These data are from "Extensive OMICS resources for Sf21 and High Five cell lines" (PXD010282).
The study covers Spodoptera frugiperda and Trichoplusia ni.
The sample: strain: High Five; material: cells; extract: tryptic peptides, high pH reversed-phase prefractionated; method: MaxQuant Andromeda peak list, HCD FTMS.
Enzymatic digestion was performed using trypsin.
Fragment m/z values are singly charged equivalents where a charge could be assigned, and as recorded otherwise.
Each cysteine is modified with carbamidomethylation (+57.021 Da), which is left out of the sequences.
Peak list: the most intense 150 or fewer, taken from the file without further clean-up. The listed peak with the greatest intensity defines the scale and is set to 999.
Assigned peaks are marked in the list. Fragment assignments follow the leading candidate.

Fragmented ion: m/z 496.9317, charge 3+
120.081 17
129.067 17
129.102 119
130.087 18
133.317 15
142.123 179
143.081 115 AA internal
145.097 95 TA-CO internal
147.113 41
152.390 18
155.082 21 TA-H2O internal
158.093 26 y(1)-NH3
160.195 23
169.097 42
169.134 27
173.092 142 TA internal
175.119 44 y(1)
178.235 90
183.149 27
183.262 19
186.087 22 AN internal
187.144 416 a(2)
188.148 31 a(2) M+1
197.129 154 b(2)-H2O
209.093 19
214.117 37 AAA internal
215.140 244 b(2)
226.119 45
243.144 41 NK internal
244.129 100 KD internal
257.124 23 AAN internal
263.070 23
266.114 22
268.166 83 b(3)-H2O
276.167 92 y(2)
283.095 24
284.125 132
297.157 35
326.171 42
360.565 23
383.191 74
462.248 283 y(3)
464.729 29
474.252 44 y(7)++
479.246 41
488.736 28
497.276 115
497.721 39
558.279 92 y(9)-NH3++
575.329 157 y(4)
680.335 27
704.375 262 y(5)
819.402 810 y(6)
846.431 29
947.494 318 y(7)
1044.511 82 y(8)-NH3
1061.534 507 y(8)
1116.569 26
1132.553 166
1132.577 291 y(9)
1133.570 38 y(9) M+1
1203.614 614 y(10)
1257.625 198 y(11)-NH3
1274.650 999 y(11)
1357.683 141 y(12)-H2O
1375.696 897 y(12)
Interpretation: ITAAANKDEIWTR
Estimated confidence: 99%
Mods: none | Calculated mass: 1487.7732 Da | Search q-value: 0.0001 | Observed mass: 1487.773 Da | Order not fixed by the main ion series: none